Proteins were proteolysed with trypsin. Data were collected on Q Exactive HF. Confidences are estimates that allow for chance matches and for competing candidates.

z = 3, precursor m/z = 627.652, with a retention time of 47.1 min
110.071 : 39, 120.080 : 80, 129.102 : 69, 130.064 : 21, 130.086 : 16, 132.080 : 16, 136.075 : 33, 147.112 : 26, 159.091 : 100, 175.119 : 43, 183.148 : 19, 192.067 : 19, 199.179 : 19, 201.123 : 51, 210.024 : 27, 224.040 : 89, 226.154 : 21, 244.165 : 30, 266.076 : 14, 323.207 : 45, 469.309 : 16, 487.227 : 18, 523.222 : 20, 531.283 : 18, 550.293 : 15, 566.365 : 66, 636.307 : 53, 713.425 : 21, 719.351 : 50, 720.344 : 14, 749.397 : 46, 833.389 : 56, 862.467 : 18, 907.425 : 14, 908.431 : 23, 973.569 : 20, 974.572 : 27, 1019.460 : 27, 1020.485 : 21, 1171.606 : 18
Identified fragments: 175.119 y1, 531.283 y4, 719.351 y6, 833.389 y7, 1019.460 y8, 523.222 b5, 636.307 b6, 749.397 b7, 862.467 b8, 110.071 H immonium, 159.091 W immonium
Possible sequences: {"AQHADLILWNGMNLER": 0.99}
Modifications: none
Chemical formula: C82H129N25O24S
Calculated monoisotopic mass: 1879.9363 Da
Explained intensity: 35%
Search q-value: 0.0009